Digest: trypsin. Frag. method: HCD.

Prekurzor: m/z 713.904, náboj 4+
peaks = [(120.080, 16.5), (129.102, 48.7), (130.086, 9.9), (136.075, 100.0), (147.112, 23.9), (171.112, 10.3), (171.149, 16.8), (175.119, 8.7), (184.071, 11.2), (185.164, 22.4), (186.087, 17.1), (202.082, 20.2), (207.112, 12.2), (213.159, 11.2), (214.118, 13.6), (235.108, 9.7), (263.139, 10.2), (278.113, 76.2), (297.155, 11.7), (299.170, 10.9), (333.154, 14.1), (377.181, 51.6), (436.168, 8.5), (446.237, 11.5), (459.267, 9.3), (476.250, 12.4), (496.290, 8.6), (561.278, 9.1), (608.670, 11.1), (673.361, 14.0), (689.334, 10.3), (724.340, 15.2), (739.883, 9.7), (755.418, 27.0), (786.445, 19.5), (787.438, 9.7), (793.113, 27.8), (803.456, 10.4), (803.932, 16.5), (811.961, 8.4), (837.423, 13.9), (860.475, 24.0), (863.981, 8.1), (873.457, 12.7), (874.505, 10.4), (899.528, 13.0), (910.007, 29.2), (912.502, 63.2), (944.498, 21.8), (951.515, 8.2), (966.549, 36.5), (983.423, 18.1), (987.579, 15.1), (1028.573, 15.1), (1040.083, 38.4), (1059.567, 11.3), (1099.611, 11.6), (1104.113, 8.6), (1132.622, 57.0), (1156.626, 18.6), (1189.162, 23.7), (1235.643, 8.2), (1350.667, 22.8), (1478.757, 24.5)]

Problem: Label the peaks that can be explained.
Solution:
- y1 +K, 147.112
- y7^2, 496.290
- y9 +ED, 1235.643
- y10 +D, 1350.667
- y11 +K, 1478.757
- y11^2, 739.883
- y12^2 +K, 803.932
- y13^2 +L, 860.475
- y14^2 +V, 910.007
- y15^2 +L, 966.549
- y16^2 +F, 1040.083
- y17^2 +Q, 1104.113
- y18^2 +G, 1132.622
- y18^3, 755.418
- y19^2 +L, 1189.162
- y19^3, 793.113
- b2 +[Carbamyl]-AY, 278.113
- b3 +V, 377.181
- b4 +V, 476.250
- y1-18, 129.102
- y1-17, 130.086
- internal LG, 171.112
- internal VL-28, 185.164
- internal GQ, 186.087
- internal VL, 213.159
- internal YV, 263.139
- internal LGQ, 299.170
- internal GQF, 333.154
- internal LGQF, 446.237
- F immonium, 120.080
- Y immonium, 136.075

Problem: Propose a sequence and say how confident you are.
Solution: [Carbamyl]-AYVVLGQFLVLKKDEDLFREWLK
Posterior probability: 90%